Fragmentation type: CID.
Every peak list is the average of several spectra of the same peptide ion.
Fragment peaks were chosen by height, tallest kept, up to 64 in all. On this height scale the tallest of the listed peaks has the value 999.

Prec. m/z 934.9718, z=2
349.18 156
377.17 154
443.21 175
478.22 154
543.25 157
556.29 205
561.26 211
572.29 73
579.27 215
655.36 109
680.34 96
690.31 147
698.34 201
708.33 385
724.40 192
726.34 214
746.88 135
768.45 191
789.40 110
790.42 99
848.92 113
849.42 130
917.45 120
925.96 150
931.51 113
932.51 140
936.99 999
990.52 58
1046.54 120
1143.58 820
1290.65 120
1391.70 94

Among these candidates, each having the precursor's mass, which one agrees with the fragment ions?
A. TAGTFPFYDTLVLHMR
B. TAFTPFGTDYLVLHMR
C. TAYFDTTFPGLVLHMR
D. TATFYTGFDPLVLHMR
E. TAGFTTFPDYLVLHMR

E

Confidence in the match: high
Ion assignments:
y3 443.21
y4 556.29
y5 655.36
y6 768.45
y7 931.51
y8 1046.54
y9 1143.58
y9(2+) 572.29
y10 1290.65
y11 1391.70
y12(2+) 746.88
y14(2+) 848.92
b4 377.17
b5 478.22
b6 579.27
b7 726.34
b6-H2O 561.26
b7-H2O 708.33
a4 349.18
a7 698.34
p-H2O(2+) 925.96
y14(2+) iso1 849.42